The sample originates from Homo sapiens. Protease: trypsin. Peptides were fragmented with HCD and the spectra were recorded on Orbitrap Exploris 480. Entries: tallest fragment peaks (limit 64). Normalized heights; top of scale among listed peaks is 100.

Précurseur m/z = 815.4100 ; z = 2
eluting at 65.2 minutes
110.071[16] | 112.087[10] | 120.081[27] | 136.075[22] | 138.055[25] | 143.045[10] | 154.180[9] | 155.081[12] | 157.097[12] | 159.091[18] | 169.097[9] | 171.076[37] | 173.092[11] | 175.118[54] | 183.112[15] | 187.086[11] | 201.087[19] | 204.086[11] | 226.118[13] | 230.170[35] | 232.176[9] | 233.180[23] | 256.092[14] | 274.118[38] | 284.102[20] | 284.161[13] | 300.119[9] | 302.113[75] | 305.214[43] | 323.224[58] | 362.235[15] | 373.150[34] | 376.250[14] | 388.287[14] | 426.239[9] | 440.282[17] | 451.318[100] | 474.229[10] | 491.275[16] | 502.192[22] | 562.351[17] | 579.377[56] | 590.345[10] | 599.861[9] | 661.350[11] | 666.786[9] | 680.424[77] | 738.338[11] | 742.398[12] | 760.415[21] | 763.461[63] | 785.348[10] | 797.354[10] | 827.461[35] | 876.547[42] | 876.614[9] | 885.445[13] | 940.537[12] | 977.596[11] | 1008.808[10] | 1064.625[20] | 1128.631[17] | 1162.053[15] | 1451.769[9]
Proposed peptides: {"DWAESTLM[+15.9949]TQK[+304.2071]": 0.99}
Modified residues: oxidation on M8 and a TMTpro tag on K11; Calculated monoisotopic mass: 1628.8041 Da; Precursor error: +0.8 ppm; Matched intensity: 49%; Backbone bonds with an ion: 8 of 10; Protein: Coagulation factor X (F10, P00742); Position in protein: 347-357; Species: Homo sapiens
Annotated peaks: 159.091 imm. W, 274.118 a2, 284.102 b2-H2O, 302.113 b2, 305.214 tag ion, 373.150 b3, 451.318 y1, 502.192 b4, 562.351 y2-NH3, 579.377 y2, 680.424 y3, 763.461 y4-CH4SO, 785.348 b7-H2O, 827.461 y4, 876.547 y5-CH4SO, 940.537 y5, 977.596 y6-CH4SO, 1064.625 y7-CH4SO, 1128.631 y7